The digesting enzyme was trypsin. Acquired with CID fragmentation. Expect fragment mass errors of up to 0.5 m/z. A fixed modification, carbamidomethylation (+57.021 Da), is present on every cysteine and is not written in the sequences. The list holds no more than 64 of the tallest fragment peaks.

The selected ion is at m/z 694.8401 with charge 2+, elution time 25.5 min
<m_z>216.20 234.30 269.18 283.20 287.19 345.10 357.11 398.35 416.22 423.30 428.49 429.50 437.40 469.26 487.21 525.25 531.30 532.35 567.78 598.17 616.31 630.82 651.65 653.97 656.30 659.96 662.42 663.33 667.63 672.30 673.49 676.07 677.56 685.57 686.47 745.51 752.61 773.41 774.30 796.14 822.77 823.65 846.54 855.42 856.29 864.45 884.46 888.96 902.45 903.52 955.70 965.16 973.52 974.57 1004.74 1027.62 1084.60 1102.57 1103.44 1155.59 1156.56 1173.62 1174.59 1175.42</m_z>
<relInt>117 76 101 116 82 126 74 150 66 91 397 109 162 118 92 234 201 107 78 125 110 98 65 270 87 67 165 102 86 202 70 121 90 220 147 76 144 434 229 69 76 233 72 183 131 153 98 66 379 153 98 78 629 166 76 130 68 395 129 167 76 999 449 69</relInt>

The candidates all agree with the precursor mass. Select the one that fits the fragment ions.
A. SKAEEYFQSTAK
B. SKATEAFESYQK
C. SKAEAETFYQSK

Option C: SKAEAETFYQSK.

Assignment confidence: 0.99
Fragment ions:
- 216.20: b2
- 234.30: y2
- 269.18: b3-H2O
- 287.19: b3
- 416.22: b4
- 469.26: b5-H2O
- 487.21: b5
- 525.25: y4
- 616.31: b6
- 651.65: y11++
- 672.30: y5
- 673.49: y5 M+1
- 773.41: y6
- 774.30: y6 M+1
- 846.54: b8-H2O
- 864.45: b8
- 884.46: y7-H2O
- 902.45: y7
- 903.52: y7 M+1
- 973.52: y8
- 974.57: y8 M+1
- 1027.62: b9
- 1084.60: y9-H2O
- 1102.57: y9
- 1103.44: y9 M+1
- 1155.59: b10
- 1173.62: y10
- 1174.59: y10 M+1